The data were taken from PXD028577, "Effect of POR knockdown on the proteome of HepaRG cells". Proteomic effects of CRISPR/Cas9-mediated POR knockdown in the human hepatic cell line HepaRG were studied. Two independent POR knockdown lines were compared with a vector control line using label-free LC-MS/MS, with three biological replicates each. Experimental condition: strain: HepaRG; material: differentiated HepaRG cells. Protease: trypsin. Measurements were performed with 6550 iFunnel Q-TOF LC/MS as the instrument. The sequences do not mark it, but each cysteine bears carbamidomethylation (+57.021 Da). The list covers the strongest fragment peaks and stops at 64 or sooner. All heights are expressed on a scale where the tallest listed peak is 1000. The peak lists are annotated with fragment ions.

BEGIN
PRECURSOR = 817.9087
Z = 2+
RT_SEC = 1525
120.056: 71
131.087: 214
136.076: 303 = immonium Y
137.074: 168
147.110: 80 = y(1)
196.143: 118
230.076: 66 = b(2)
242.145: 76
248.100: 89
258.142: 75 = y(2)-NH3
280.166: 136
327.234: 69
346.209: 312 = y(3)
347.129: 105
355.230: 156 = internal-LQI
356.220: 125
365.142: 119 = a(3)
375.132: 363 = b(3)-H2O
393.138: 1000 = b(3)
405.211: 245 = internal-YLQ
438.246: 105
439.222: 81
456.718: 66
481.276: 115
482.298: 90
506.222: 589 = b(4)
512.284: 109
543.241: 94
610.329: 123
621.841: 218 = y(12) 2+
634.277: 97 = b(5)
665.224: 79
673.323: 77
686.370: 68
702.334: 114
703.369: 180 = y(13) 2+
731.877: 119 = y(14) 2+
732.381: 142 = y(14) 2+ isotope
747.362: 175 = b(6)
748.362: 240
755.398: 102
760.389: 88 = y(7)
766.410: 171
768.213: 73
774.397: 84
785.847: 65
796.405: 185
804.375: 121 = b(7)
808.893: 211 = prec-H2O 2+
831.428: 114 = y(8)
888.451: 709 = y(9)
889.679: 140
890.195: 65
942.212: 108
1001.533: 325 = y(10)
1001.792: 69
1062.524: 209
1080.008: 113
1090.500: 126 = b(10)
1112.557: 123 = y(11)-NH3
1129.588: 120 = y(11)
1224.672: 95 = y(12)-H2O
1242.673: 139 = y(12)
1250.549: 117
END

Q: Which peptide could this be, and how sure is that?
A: [Carbamyl]-EGYLQIGANTQAAQK
Confidence in the match: fairly confident
Other candidates: nothing close

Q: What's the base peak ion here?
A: The signal at m/z 393.138 is annotated b(3): the first 3 residues (EGY), charge 1+.

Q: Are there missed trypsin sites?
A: None were missed.

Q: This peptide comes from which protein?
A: Liver carboxylesterase 1 (CES1, P23141), residues 524 to 538.

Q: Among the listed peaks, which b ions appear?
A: b2, b3, b4, b5, b6, b7 and b10.